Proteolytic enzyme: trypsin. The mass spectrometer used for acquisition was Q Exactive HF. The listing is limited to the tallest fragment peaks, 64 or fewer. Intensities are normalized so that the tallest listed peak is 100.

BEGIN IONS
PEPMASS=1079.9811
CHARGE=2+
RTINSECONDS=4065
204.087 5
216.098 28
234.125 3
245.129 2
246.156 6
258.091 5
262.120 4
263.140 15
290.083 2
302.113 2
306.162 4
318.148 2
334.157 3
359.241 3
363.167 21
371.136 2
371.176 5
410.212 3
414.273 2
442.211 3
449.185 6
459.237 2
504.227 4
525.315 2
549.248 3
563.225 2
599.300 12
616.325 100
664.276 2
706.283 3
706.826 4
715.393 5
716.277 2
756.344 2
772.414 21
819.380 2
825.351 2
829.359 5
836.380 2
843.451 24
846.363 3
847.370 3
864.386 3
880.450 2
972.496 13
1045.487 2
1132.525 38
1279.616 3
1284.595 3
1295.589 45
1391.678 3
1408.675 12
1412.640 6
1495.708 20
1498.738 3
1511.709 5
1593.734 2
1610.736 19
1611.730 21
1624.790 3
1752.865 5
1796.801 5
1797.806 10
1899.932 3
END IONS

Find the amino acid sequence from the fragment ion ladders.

Precursor: m/z 1079.9811; charge: 2+; neutral mass: 2157.948 Da.

The y series goes from the C-terminus, and its starting value is water plus a proton (19.018):
y2 246.156: +227.138 = a gap that fits A + R, or L/I + N, or Q + V (order open)
y3 359.241: +113.085 = L/I
y5 616.325: +257.084 = a gap that fits C(+57.02) + P, or E + Q (order open)
y6 715.393: +99.068 = V
y7 772.414: +57.021 = G
y8 843.451: +71.037 = A
y9 972.496: +129.045 = E
y10 1132.525: +160.029 = C(+57.02)
y11 1295.589: +163.064 = Y
y12 1408.675: +113.086 = L/I
y13 1495.708: +87.033 = S
y14 1610.736: +115.028 = D
y15 1796.801: +186.065 = W
MH+ - last y ion: 362.15 = a gap (residues unknown)

From a start of one proton (1.007), the b ions read from the N-terminal end:
b2 216.098: +215.091 = a gap that fits N + T, or Q + S (order open)
b3 363.167: +147.069 = F
b4 549.248: +186.081 = W
b5 664.276: +115.028 = D
b7 864.386: +200.110 = a gap that fits L/I + S, or T + V (order open)

From these steps alone: [gap 215.091]FWDSLYC[+57.0215]EAGV[gap 257.084]L[gap 227.138]. Any L could be I.

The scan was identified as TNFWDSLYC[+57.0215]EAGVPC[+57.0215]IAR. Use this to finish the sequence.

The gap of 215.091 is TN, calculated 215.091.
The gap of 257.084 is PC[+57.0215], calculated 257.083.
The gap of 227.138 is AR, calculated 227.138.
Peptide mass: 2157.961 Da (calculated).

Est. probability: 90%
Assignments: {"216.098": "b2", "234.125": "NF-CO internal", "246.156": "y2", "258.091": "PC[+57.0215] internal", "262.120": "NF internal", "290.083": "C[+57.0215]E internal", "302.113": "WD internal", "306.162": "FW-CO internal", "334.157": "FW internal", "359.241": "y3", "363.167": "b3", "371.176": "PC[+57.0215]I internal", "442.211": "PC[+57.0215]IA internal", "449.185": "FWD internal", "549.248": "b4", "563.225": "NFWD internal", "599.300": "y5-NH3", "616.325": "y5", "664.276": "b5", "715.393": "y6", "772.414": "y7", "843.451": "y8", "847.370": "b7-NH3", "864.386": "b7", "972.496": "y9", "1132.525": "y10", "1295.589": "y11", "1408.675": "y12", "1495.708": "y13", "1610.736": "y14", "1611.730": "y14 iso1", "1796.801": "y15", "1797.806": "y15 iso1"}